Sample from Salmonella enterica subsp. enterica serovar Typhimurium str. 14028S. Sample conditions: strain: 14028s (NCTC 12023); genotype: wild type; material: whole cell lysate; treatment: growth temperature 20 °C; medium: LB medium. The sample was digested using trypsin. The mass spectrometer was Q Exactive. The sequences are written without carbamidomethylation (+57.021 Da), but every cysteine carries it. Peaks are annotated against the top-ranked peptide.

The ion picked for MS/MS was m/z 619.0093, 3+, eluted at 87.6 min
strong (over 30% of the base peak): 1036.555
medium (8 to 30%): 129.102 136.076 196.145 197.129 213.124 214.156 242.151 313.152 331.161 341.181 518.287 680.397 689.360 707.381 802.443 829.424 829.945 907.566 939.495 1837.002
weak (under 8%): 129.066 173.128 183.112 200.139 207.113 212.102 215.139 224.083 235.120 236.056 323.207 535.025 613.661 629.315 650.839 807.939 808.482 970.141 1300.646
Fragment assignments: 129.102 = y1-H2O, 136.076 = imm(Y), 197.129 = internal TL-H2O, 214.156 = a2, 215.139 = internal TL, 235.120 = internal PH, 242.151 = b2, 323.207 = b3-H2O, 518.287 = y5, 650.839 = y12^2, 689.360 = y7, 707.381 = y13^2, 802.443 = y8, 939.495 = y9, 1036.555 = y10
Possible sequences:
#1 QIVTLTYPHIGNVGTNK (confidence 99%)
Elemental formula: C83H135N23O25
Calculated mass: 1853.9999 Da
Explained intensity: 56%
Bonds covered: 8 of 16
Measured neutral mass: 1854.006 Da